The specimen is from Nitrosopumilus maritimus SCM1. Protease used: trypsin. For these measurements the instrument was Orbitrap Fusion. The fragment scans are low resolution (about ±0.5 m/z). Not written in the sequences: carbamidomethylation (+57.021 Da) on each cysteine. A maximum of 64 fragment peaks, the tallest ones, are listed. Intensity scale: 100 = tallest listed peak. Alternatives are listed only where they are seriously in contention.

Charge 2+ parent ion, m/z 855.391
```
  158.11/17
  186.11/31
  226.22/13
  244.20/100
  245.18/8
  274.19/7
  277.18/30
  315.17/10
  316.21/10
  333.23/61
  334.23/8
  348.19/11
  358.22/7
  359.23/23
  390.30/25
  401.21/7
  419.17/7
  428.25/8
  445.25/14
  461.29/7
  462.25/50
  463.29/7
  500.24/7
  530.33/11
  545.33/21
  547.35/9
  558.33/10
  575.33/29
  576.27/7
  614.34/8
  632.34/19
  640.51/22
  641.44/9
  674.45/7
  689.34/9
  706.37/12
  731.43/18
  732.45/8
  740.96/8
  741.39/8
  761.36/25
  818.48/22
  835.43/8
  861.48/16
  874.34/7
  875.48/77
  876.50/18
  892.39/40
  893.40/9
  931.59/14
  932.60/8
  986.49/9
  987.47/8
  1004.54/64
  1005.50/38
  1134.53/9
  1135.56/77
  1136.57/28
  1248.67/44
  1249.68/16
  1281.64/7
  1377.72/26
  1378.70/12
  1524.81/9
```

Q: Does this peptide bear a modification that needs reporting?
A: No reportable modification.

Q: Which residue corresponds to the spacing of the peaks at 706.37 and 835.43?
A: The residue matching the gap of 129.06 is glutamate (E), residue mass 129.04.

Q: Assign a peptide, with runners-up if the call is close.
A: NAFELMEGSGESVDPK (confidence 0.99)

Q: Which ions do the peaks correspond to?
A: 244.20 (y2 +PK), 359.23 (y3 +D), 545.33 (y5 +SV), 674.45 (y6 +E), 731.43 (y7 +G), 818.48 (y8 +S), 875.48 (y9 +G), 1004.54 (y10 +E), 1135.56 (y11 +M), 1248.67 (y12 +L), 1377.72 (y13 +E), 1524.81 (y14 +F), 186.11 (b2 +NA), 333.23 (b3 +F), 462.25 (b4 +E), 575.33 (b5 +L), 706.37 (b6 +M), 835.43 (b7 +E), 892.39 (b8 +G), 226.22 (y2-H2O), 986.49 (y10-H2O), 315.17 (b3-H2O), 445.25 (b4-NH3), 558.33 (b5-NH3), 689.34 (b6-NH3), 874.34 (b8-H2O), 158.11 (a2), 547.35 (a5), 463.29 (b4 isotope), 576.27 (b5 isotope), 732.45 (y7 isotope), 876.50 (y9 isotope), 893.40 (b8 isotope), 1005.50 (y10 isotope), 1136.57 (y11 isotope), 1249.68 (y12 isotope), 1378.70 (y13 isotope)

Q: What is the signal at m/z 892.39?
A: That's b8 at m/z 892.39, in other words the first 8 residues (NAFELMEG), charge 1+.

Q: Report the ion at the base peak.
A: Assignment for m/z 244.20: y2, i.e. the last 2 residues (PK), charge 1+.